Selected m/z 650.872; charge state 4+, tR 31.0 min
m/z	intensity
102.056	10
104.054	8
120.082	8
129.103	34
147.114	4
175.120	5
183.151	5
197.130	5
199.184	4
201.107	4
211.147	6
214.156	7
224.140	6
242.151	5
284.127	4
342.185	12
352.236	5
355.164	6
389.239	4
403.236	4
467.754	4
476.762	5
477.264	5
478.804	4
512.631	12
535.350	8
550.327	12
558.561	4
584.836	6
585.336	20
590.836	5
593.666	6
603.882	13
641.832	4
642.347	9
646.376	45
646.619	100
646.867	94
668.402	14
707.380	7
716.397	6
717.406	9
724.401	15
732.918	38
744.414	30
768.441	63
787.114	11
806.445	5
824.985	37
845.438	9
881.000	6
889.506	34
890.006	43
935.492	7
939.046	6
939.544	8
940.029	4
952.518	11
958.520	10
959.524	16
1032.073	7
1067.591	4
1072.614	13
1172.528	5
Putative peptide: QLKPADAVEIAEEHLLKGRVVER
Probability correct: 0.99
Mods: none | Theoretical neutral mass: 2599.4446 Da | Bond coverage: 15 of 22 | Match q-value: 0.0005 | Neutral mass: 2599.459 Da | Order not fixed by the main ion series: Q1-L2, D6-A7, L16-V20, V21-E22
What each peak is: y1 175.120, y3 403.236, y8^2 478.804, y9^2 535.350, y10^2 603.882, y11^2 668.402, y12^2 732.918, y13^2 768.441, y13^3 512.631, y14^2 824.985, y14^3 550.327, y15^2 889.506, y16^2 939.046, y18^2 1032.073, y19^2 1067.591, y20^3 744.414, y20^4 558.561, y21^3 787.114, b2 242.151, b7 724.401, b9 952.518, b9^2 476.762, y15-NH3^2 881.000, b2-H2O 224.140, b3-H2O 352.236, b7-NH3 707.380, b8-NH3 806.445, b9-NH3 935.492, b9-H2O^2 467.754, a2 214.156, precursor-H2O^4 646.376, precursor-NH3^4 646.619, internal PAD 284.127, internal PADA 355.164, E immonium 102.056, b9^2 M+1 477.264, precursor-NH3^4 M+1 646.867, y15^2 M+1 890.006, y16^2 M+1 939.544

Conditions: Organism: Desulfofundulus sp. TPOSR. Sample details: strain: TPOSR (DSM 110707); genome: GCF_011393055.1; material: cells; treatment: methanol (20 mM) as electron donor; time: mid-exponential phase. For digestion, trypsin was used. Peptides were fragmented with HCD and the spectra were recorded on Orbitrap Exploris 480.